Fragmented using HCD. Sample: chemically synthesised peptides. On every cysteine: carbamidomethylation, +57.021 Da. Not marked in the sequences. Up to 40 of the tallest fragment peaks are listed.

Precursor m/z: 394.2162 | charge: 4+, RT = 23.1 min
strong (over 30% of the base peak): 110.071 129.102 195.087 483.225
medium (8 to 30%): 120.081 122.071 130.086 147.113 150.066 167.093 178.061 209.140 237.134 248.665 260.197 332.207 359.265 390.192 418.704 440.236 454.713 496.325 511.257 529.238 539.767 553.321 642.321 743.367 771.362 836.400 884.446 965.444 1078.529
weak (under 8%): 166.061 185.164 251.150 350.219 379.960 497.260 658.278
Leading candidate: GHLERAGDEIHVLK
P(correct): 99%
Also possible: n/a
Backbone bonds with an ion: 8 of 13 | Observed mass: 1572.836 Da
Matched peaks:
- 147.113: y_1
- 260.197: y_2
- 359.265: y_3
- 496.325: y_4
- 248.665: y_4²⁺
- 379.960: y_13⁴⁺
- 195.087: b_2
- 836.400: b_8
- 418.704: b_8²⁺
- 965.444: b_9
- 483.225: b_9²⁺
- 1078.529: b_10
- 539.767: b_10²⁺
- 129.102: y_1-H2O
- 130.086: y_1-NH3
- 167.093: a_2
- 209.140: HV-CO internal
- 237.134: HV internal
- 251.150: HL internal
- 350.219: IHV internal
- 110.071: H immonium